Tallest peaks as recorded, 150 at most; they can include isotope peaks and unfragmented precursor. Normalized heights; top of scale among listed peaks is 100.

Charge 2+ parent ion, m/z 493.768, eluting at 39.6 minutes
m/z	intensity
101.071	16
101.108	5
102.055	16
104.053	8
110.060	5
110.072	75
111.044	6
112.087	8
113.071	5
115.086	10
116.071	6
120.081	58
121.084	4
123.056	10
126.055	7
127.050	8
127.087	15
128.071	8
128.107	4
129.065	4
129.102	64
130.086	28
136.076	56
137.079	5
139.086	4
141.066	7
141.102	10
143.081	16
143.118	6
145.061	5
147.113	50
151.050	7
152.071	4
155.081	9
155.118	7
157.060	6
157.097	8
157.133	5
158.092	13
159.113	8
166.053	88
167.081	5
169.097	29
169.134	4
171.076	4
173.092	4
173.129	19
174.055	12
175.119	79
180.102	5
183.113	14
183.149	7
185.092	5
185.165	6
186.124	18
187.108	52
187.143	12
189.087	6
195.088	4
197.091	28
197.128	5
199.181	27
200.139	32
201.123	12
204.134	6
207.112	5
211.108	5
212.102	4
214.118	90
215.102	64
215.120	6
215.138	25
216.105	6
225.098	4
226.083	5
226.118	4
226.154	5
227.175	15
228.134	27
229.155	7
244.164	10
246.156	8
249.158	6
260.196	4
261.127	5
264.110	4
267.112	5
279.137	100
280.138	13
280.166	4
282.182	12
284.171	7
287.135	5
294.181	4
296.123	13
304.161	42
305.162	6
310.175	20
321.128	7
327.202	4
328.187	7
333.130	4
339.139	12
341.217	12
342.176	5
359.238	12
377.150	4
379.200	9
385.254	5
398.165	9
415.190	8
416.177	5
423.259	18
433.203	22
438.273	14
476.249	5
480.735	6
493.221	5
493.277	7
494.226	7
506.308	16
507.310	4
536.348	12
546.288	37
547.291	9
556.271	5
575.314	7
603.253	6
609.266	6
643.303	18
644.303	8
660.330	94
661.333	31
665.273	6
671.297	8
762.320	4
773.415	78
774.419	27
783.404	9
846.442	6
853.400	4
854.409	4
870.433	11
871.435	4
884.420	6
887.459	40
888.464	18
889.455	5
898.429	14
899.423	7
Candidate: VNINIEER, 99%
Share of listed intensity explained: 33%
Bond coverage: 7 of 7
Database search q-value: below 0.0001
Protein: Drosophila dodeca-satellite protein 1 (Dp1, Q9U982)
Residues: 483-490
Species: Drosophila melanogaster
Neutral mass: 985.521 Da
Assignments:
102.055: immonium E
112.087: immonium R-17
158.092: y1-17
175.119: y1
186.124: a2
197.091: b2-17
214.118: b2
215.120: b2 isotope
287.135: y2-17
304.161: y2
305.162: y2 isotope
310.175: b3-17
327.202: b3
341.217: int(INI)
342.176: int(NIN)
415.190: y3-18
416.177: y3-17
433.203: y3
546.288: y4
547.291: y4 isotope
643.303: y5-17
644.303: y5-17 isotope
660.330: y5
661.333: y5 isotope
773.415: y6
774.419: y6 isotope
870.433: y7-17
871.435: y7-17 isotope
887.459: y7
888.464: y7 isotope

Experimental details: Sample: Drosophila melanogaster. Proteins were cut into peptides with trypsin. Recorded with HCD fragmentation (instrument: Q Exactive).